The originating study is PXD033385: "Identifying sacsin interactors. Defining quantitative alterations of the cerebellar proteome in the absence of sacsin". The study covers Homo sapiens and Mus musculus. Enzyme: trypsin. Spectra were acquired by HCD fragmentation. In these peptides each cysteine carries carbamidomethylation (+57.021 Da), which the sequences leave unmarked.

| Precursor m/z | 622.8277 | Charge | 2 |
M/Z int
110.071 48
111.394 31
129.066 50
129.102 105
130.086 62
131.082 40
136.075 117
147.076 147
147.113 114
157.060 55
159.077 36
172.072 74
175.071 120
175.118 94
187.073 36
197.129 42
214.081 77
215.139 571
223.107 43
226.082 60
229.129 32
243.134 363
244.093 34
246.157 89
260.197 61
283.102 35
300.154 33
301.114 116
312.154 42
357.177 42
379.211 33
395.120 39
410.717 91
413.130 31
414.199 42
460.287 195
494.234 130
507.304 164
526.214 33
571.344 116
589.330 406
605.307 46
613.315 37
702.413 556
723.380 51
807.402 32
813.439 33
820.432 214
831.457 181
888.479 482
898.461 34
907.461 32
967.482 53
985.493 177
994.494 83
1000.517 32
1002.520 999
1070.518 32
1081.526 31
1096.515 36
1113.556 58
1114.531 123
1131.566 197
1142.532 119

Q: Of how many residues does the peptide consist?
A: Residues: 11.

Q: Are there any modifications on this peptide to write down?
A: No modification to report.

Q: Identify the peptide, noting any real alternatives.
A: LENGEIETIAR [very high]

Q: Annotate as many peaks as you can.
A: 175.118 [y1], 246.157 [y2], 460.287 [y4], 589.330 [y5], 702.413 [y6], 831.457 [y7], 888.479 [y8], 1002.520 [y9], 1131.566 [y10], 243.134 [b2], 357.177 [b3], 414.199 [b4], 229.129 [y2-NH3], 813.439 [y7-H2O], 985.493 [y9-NH3], 1113.556 [y10-H2O], 1114.531 [y10-NH3], 526.214 [b5-NH3], 215.139 [a2], 159.077 [int GE-CO], 172.072 [int NG], 187.073 [int GE], 226.082 [int EN-H2O], 244.093 [int EN], 283.102 [int ENG-H2O], 300.154 [int GEI], 301.114 [int ENG]

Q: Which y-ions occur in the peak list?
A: y1, y2, y4, y5, y6, y7, y8, y9 and y10.